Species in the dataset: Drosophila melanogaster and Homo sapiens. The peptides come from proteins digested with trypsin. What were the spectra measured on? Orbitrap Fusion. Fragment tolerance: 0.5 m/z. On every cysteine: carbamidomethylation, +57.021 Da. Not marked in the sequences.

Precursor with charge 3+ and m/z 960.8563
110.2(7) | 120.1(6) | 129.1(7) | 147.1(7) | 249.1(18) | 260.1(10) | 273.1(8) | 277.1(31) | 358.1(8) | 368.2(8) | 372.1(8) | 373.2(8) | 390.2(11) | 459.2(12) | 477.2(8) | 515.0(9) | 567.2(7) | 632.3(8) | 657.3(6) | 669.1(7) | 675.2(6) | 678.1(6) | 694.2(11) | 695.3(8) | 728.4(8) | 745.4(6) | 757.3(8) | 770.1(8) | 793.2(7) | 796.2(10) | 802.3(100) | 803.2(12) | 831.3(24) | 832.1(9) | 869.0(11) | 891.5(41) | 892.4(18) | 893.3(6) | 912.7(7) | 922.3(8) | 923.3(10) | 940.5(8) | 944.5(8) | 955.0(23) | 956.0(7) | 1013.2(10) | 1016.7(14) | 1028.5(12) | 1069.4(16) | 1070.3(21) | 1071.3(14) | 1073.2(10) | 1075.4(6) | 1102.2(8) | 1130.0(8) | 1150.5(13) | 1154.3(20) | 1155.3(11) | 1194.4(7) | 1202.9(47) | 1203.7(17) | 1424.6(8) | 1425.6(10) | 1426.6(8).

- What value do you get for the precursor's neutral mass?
  It comes to 2879.547 Da, via (m/z − 1.00728) × 3.

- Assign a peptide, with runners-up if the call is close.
  EFLSPPANHGQLLFTSLHPVQGHILK 99%

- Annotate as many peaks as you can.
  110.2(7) [?] | 120.1(6) [Imm-F] | 129.1(7) [y(1)-H2O] | 147.1(7) [y(1)] | 249.1(18) [a(2)] | 260.1(10) [y(2)] | 273.1(8) [?] | 277.1(31) [b(2)] | 358.1(8) [?] | 368.2(8) [?] | 372.1(8) [b(3)-H2O] | 373.2(8) [y(3)] | 390.2(11) [b(3)] | 459.2(12) [b(4)-H2O] | 477.2(8) [b(4)] | 515.0(9) [y(9)^2] | 567.2(7) [y(5)] | 632.3(8) [?] | 657.3(6) [?] | 669.1(7) [?] | 675.2(6) [?] | 678.1(6) [?] | 694.2(11) [?] | 695.3(8) [?] | 728.4(8) [?] | 745.4(6) [?] | 757.3(8) [?] | 770.1(8) [y(21)^3] | 793.2(7) [?] | 796.2(10) [?] | 802.3(100) [y(22)^3] | 803.2(12) [?] | 831.3(24) [?] | 832.1(9) [?] | 869.0(11) [?] | 891.5(41) [y(8)] | 892.4(18) [y(8) iso1] | 893.3(6) [?] | 912.7(7) [?] | 922.3(8) [?] | 923.3(10) [?] | 940.5(8) [?] | 944.5(8) [y(17)^2] | 955.0(23) [precursor-H2O^3] | 956.0(7) [?] | 1013.2(10) [y(18)^2] | 1016.7(14) [?] | 1028.5(12) [y(9)] | 1069.4(16) [?] | 1070.3(21) [y(19)^2] | 1071.3(14) [?] | 1073.2(10) [?] | 1075.4(6) [?] | 1102.2(8) [?] | 1130.0(8) [?] | 1150.5(13) [a(11)] | 1154.3(20) [y(21)^2] | 1155.3(11) [?] | 1194.4(7) [?] | 1202.9(47) [y(22)^2] | 1203.7(17) [?] | 1424.6(8) [?] | 1425.6(10) [?] | 1426.6(8) [?].

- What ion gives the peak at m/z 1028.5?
  m/z 1028.5: y(9), the last 9 residues (HPVQGHILK), charge 1+.

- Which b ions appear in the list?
  b2, b3 and b4.

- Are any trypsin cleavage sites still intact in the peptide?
  No site was missed.